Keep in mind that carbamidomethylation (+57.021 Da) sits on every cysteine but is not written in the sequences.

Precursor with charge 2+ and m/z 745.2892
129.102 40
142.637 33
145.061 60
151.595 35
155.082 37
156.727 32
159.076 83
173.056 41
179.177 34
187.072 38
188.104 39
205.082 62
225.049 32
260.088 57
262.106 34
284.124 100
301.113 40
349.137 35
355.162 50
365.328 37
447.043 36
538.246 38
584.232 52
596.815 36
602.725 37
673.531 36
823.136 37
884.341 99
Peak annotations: 205.082 y2 +DA, 262.106 y3 +G, 349.137 y4 +S, 187.072 b2 +DA, 284.124 b3 +P, 884.341 b11, 159.076 a2, 260.088 SGD internal, 301.113 AGGD internal, 355.162 APGE internal
First choice: DAPGEAGGDGGADASGDA (confidence 0.90)
PTMs: none
Precursor error: +2.5 ppm
Order not fixed by the main ion series: D1-A2, G4-G11, A12-A14, D17-A18

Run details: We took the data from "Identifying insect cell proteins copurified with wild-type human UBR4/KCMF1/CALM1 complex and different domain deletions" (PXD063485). Sample origin: Trichoplusia ni. Experimental condition: strain: High Five cells; material: purified recombinant human UBR4/KCMF1/CALM1 complex with copurified insect proteins; extract: HisTrap affinity and size-exclusion purification. Proteolytic enzyme: Asp-N. These are HCD spectra acquired on Orbitrap Exploris 480.